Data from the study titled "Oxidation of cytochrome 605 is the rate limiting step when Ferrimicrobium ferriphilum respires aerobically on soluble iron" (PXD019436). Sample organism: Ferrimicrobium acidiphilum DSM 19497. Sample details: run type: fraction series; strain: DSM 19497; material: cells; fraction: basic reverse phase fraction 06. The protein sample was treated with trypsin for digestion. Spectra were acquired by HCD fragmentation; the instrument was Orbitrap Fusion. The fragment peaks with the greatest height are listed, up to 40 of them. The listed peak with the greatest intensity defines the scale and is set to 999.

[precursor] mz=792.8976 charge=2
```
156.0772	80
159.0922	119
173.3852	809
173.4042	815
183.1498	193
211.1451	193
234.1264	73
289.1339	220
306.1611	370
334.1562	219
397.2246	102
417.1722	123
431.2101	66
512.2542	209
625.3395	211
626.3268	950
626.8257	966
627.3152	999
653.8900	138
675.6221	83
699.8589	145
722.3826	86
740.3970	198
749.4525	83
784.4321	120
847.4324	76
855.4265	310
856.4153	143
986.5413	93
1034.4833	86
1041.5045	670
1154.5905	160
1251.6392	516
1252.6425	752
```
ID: WFPLWDIPISSSH, probability 99%
PTMs: none; Explained intensity: 74%; Bonds covered: 9 of 12; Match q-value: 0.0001; Organism: Ferrimicrobium acidiphilum; Neutral mass: 1583.781 Da
Ion assignments: 156.0772 = y1+ | 159.0922 = immonium W | 183.1498 = internal PL-CO | 211.1451 = internal PL | 306.1611 = a2+ | 334.1562 = b2+ | 397.2246 = internal PLW | 417.1722 = y4+ | 431.2101 = b3+ | 512.2542 = y5-H2O+ | 625.3395 = internal PLWDI | 626.3268 = y11++ | 626.8257 = y11++ isotope | 627.3152 = y6+ | 699.8589 = y12++ | 722.3826 = y7-H2O+ | 740.3970 = y7+ | 855.4265 = y8+ | 1041.5045 = y9+ | 1154.5905 = y10+ | 1251.6392 = y11+ | 1252.6425 = y11+ isotope